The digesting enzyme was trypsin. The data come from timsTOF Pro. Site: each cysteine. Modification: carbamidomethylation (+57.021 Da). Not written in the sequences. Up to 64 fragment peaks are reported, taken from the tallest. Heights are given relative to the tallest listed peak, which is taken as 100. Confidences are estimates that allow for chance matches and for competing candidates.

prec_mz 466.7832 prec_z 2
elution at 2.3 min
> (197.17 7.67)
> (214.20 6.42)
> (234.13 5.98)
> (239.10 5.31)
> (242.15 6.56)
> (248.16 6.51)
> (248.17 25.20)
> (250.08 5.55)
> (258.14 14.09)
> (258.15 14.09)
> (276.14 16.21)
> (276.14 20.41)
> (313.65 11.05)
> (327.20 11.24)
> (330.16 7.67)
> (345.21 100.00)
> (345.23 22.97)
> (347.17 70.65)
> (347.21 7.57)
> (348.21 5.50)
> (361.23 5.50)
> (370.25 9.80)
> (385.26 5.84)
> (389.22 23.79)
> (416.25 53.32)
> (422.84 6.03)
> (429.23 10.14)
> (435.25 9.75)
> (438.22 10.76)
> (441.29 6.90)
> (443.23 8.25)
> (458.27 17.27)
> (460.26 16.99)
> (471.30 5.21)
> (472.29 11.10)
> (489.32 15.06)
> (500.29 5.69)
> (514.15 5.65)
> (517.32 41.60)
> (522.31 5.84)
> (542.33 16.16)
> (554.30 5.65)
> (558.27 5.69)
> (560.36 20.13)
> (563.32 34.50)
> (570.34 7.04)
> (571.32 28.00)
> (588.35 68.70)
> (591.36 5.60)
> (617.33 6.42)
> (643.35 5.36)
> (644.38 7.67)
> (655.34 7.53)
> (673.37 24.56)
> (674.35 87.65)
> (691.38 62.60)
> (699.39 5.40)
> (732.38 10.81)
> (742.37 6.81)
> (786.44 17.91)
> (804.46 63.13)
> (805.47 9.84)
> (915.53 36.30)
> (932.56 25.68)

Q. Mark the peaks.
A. 248.16 y2 +TK | 345.21 y3 +P | 416.25 y4 +A | 563.32 y5 +F | 691.38 y6 +Q | 804.46 y7 +I | 370.25 b3 +KIQ | 517.32 b4 +F | 588.35 b5 +A | 786.44 b7 +PT | 327.20 y3-H2O | 673.37 y6-H2O | 674.35 y6-NH3 | 500.29 b4-NH3 | 570.34 b5-H2O | 571.32 b5-NH3 | 489.32 a4 | 560.36 a5 | 458.27 prec-NH3^2 | 932.56 prec | 242.15 int. IQ | 276.14 int. QF | 347.17 int. QFA | 389.22 int. IQF | 460.26 int. IQFA

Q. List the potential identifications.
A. KIQFAPTK
Confidence: 99%

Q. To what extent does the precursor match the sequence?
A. The calculated m/z equals 466.7818; accordingly, the error equals +2.9 ppm.

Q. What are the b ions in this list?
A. b3, b4, b5 and b7.